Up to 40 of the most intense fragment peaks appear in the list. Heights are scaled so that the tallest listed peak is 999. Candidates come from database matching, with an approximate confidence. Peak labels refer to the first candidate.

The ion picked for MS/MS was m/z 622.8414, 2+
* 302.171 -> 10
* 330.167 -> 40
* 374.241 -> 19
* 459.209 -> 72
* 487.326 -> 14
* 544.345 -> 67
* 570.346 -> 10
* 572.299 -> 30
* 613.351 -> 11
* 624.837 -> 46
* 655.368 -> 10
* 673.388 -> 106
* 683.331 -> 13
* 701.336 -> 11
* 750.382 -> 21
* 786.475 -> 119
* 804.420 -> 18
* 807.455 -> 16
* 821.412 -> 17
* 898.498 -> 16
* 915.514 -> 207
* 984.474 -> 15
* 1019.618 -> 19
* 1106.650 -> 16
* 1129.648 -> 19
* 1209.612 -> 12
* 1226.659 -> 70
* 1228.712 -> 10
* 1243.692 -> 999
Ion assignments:
374.24,y3 +QVK
487.33,y4 +L
544.35,y5 +G
673.39,y6 +E
786.48,y7 +L
915.51,y8 +E
1129.65,y9 +K[+86.0368]
330.17,b2 +DK[+86.0368]
459.21,b3 +E
572.30,b4 +L
701.34,b5 +E
898.50,y8-NH3
683.33,b5-H2O
302.17,a2
Matches: {"DK[+86.0368]ELEGLQVK": "high"}
Modified residues: hydroxyisobutyrylation on K2; Calculated mass: 1243.6660 Da; Precursor mass error: +1.8 ppm; Bonds covered: 7 of 9; Measured neutral mass: 1243.668 Da

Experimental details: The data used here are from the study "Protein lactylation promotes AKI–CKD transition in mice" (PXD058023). Sample species: Mus musculus. Recorded for this sample: material: kidney. Digest: trypsin. Note that the instrument was timsTOF Pro. These are deconvoluted peaks, so an ion of higher charge, the precursor included, can appear at its 1+ m/z.